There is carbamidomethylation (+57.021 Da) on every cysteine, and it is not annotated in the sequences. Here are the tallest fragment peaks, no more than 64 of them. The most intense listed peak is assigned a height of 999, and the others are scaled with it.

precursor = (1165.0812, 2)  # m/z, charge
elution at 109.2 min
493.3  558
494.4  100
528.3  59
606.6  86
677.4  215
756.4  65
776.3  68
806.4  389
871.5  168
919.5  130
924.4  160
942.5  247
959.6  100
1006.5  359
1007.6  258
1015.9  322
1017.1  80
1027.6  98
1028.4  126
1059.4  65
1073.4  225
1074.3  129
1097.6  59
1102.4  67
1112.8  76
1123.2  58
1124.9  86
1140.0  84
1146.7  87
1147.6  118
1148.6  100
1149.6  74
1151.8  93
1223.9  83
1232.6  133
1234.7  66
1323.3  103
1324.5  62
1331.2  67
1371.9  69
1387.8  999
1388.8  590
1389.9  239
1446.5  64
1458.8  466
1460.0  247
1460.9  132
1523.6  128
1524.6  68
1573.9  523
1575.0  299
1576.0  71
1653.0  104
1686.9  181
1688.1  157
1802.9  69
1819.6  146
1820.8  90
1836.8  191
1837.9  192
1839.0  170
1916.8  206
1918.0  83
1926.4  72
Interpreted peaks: 493.3 (y5); 677.4 (y7); 806.4 (y8); 919.5 (y9); 1006.5 (y10); 1387.8 (y14); 1458.8 (y15); 1573.9 (y16); 1686.9 (y17); 1015.9 (y20^2); 1073.4 (y21^2); 528.3 (b5); 756.4 (b7); 871.5 (b8); 942.5 (b9); 924.4 (b9-H2O); 494.4 (y5 iso1); 1007.6 (y10 iso1); 1388.8 (y14 iso1); 1460.0 (y15 iso1); 1575.0 (y16 iso1); 1688.1 (y17 iso1)
Top candidate: AIDLN(deam)DIDAPNGLSIEAISSSGR
Probability: 0.95
Also possible: nothing close
Modifications: deamidation on N5; Precursor error: +1.4 ppm; Share of listed intensity explained: 61%; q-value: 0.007; Protein: VWFD domain-containing protein (A0A516EZ61); Protein positions: 334-356; Taxon: Amphora coffeiformis; Precursor neutral mass: 2328.148 Da

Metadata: The sample material stems from Amphora coffeiformis. Digestion protease: trypsin. The fragment scans are low resolution (about ±0.5 m/z).